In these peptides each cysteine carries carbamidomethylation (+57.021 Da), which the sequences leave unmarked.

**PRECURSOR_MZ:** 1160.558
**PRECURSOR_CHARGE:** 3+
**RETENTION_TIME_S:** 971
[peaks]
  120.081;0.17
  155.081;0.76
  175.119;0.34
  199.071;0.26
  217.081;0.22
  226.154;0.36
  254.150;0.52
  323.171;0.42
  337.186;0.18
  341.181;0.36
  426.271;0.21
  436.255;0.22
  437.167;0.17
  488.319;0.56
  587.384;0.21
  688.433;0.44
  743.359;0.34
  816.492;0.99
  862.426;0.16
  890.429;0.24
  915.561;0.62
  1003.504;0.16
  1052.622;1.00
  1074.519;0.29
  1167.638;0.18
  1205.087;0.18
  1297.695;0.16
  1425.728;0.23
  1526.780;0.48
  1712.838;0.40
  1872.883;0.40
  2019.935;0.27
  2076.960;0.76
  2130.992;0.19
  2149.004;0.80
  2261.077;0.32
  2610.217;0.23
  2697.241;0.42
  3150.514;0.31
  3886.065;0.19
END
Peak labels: 175.12 (y1), 488.32 (y4), 587.38 (y5), 688.43 (y6), 816.49 (y7), 915.56 (y8), 1052.62 (y9), 1167.64 (y10), 1425.73 (y12), 1526.78 (y13), 1712.84 (y15), 1872.88 (y16), 2019.94 (y17), 2076.96 (y18), 2261.08 (y20), 2610.22 (y23), 2697.24 (y24), 3150.51 (y29), 217.08 (b2), 2130.99 (y19-NH3), 199.07 (b2-H2O), 155.08 (PG internal), 254.15 (PGV internal), 341.18 (PGVS internal), 437.17 (SSDF internal), 120.08 (imm(F))
Likeliest peptide: ESIPGVSLSSDFIAGFCGETEEDHVQTVSLLR, probability 99%
Chemical formula: C150H235N39O54S | Monoisotopic mass: 3478.6562 Da | Neutral mass: 3478.652 Da

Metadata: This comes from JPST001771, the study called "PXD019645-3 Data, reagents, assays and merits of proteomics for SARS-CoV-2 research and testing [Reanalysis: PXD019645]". Recorded for this sample: material: cells. The digesting enzyme was trypsin. Instrument: Orbitrap Fusion Lumos.